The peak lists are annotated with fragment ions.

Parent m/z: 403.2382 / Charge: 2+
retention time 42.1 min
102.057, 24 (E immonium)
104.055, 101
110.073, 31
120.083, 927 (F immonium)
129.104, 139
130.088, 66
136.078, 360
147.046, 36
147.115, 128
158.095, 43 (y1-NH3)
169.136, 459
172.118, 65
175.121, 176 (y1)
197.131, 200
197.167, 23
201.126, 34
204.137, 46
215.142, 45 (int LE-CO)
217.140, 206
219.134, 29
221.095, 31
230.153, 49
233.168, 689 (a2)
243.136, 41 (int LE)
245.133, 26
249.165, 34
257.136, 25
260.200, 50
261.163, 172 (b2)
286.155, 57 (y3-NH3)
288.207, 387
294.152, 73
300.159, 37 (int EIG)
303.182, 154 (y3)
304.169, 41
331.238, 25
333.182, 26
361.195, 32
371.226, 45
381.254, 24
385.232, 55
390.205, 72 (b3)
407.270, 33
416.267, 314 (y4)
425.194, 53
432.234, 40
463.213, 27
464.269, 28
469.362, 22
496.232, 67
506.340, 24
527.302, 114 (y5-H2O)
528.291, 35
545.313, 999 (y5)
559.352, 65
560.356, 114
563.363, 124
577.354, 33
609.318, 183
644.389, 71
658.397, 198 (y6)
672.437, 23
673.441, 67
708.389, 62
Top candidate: FLEIGAR
Probability: 0.99
Modifications: none; Molecular formula: C37H60N10O10; Mass error: +15.4 ppm; Intensity explained: 51%; Backbone bonds with an ion: 5 of 6; Residues whose order the peaks leave open: G5-A6

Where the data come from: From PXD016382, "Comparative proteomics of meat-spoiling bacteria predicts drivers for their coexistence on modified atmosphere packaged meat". Proteins were digested with trypsin. Instrument and fragmentation method: Q Exactive HF-X, HCD.